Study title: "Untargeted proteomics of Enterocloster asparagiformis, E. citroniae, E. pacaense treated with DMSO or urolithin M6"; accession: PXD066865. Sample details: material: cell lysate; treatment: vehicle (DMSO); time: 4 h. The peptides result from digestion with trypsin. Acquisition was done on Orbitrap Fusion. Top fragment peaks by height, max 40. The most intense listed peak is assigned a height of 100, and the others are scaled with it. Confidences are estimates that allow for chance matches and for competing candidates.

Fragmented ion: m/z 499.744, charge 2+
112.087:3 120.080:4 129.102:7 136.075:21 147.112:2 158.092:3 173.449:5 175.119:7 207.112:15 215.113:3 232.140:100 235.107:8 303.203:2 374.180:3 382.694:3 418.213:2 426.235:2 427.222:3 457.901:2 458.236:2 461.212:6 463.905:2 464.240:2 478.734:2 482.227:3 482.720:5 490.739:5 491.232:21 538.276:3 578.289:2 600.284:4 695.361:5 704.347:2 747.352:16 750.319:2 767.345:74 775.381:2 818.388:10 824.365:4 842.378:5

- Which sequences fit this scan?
  YAFRNDGR, 99%

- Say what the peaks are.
  175.119: y(1), 232.140: y(2), 461.212: y(4), 382.694: y(6)^2, 418.213: y(7)^2, 235.107: b(2), 538.276: b(4), 767.345: b(6), 824.365: b(7), 158.092: y(1)-NH3, 215.113: y(2)-NH3, 600.284: y(5)-NH3, 747.352: y(6)-NH3, 374.180: y(6)-NH3^2, 818.388: y(7)-NH3, 750.319: b(6)-NH3, 207.112: a(2), 490.739: precursor-H2O^2, 491.232: precursor-NH3^2, 112.087: imm. R-NH3, 120.080: imm. F, 136.075: imm. Y

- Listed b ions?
  b2, b4, b6 and b7.